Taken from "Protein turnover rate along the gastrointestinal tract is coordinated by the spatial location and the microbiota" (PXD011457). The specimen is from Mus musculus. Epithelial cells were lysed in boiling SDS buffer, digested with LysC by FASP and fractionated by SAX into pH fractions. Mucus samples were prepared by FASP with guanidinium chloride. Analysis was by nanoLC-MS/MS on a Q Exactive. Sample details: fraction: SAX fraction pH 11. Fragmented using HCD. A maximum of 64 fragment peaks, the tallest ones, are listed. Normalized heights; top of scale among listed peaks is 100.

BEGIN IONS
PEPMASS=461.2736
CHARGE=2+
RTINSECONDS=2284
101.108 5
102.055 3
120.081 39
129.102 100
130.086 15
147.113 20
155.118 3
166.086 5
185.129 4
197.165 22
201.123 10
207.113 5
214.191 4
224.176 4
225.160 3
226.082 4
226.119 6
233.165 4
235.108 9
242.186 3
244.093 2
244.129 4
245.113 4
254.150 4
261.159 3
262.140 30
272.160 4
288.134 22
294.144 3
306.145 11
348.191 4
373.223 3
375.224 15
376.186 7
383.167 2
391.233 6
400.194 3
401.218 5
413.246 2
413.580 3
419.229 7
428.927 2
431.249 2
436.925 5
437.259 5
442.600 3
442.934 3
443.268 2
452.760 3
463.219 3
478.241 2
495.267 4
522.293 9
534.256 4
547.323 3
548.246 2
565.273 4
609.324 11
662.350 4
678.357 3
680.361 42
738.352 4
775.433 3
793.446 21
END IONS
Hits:
1) KIASFLDK, 99%
Chemical formula: C43H72N10O12
Explained intensity: 77%
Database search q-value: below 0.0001
Source protein: Sulfotransferase 1B1 (Sult1b1, Q9QWG7)
Ions assigned:
y1	147.113
y2	262.140
y3	375.224
y4	522.293
y5	609.324
y6	680.361
y7	793.446
b2	242.186
b5	547.323
b7	775.433
y1-H2O	129.102
y1-NH3	130.086
y2-H2O	244.129
y2-NH3	245.113
y6-H2O	662.350
b2-H2O	224.176
b2-NH3	225.160
a1	101.108
a2	214.191
prec-NH3^2	452.760
internal IA	185.129
internal SF-CO	207.113
internal FL-CO	233.165
internal SF	235.108
internal IAS-H2O	254.150
internal FL	261.159
internal IAS	272.160
internal ASF-H2O	288.134
internal ASF	306.145
internal SFL	348.191
internal FLD	376.186
internal IASF	419.229
internal SFLD	463.219
imm. F	120.081